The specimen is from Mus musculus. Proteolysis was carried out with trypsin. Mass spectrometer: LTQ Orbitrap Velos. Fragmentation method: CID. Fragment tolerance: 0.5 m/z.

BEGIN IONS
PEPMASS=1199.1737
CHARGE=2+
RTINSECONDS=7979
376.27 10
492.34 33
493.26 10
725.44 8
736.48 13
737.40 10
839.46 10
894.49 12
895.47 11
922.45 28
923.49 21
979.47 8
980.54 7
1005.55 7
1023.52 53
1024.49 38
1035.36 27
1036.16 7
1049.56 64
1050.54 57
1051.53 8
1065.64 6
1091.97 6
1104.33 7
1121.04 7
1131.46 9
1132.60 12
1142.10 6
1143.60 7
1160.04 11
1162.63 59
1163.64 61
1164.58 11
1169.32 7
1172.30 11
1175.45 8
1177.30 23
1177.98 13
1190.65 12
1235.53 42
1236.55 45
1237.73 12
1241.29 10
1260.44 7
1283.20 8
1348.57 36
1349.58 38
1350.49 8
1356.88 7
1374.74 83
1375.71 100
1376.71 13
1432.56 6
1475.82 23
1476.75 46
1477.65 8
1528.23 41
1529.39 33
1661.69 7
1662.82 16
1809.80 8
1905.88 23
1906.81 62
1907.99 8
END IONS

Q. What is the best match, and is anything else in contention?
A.
1) [TMT6plex]-VYPFWTPDIPLNSYVK[TMT6plex] (high)

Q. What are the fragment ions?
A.
376.27: y1
725.44: y4
839.46: y5
1049.56: y7
1162.63: y8
1374.74: y10
1475.82: y11
1035.36: y15++
492.34: b2
736.48: b4
922.45: b5
1023.52: b6
1235.53: b8
1348.57: b9
1005.55: b6-H2O
894.49: a5
1905.88: b14-NH3 or y14
493.26: b2 isotope
923.49: b5 isotope
1024.49: b6 isotope
1349.58: b9 isotope

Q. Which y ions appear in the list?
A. y1, y4, y5, y7, y8, y10, y11 and y15.

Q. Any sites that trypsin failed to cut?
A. None were missed.